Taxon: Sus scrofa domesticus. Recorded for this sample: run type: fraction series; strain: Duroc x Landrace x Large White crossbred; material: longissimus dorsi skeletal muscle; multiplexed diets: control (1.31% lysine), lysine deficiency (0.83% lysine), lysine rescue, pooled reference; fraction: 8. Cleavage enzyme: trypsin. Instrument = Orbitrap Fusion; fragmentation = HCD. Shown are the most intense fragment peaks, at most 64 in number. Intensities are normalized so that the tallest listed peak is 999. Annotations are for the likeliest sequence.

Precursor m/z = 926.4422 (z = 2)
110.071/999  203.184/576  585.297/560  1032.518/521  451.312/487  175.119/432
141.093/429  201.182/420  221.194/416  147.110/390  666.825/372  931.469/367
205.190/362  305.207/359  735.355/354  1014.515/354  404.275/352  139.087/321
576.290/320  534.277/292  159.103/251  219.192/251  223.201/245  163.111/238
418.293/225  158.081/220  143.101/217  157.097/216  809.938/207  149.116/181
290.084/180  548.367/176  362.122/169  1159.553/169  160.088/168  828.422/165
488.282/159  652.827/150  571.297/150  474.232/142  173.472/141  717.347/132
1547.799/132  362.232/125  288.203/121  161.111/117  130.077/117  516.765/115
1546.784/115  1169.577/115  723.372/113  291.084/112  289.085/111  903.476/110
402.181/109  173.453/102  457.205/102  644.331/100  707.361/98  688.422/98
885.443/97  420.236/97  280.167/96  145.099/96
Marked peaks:
| m/z | ion |
|---|---|
| 534.277 | b2 +[iTRAQ8plex]-ND |
| 735.355 | b5 +GGS |
| 931.469 | b7 +PV |
| 1032.518 | b8 +T |
| 1169.577 | b9 +H |
| 585.297 | b9++ |
| 666.825 | b10++ +Y |
| 723.372 | b11++ +I |
| 290.084 | y2-H2O |
| 717.347 | b5-H2O |
| 1014.515 | b8-H2O |
| 576.290 | b9-H2O++ |
| 828.422 | b13-H2O++ |
| 707.361 | a5 |
| 903.476 | a7 |
| 110.071 | H immonium |
Hits: {"[iTRAQ8plex]-NDGGSPVTHYIVEC[Carbamidomethyl]": "98%"}
Modifications: an iTRAQ 8-plex tag on the N-terminus and carbamidomethylation on C14
Elemental formula: C72[13C]7H122N21[15N]O27S
Backbone bonds with an ion: 7 of 13
Measured neutral mass: 1850.870 Da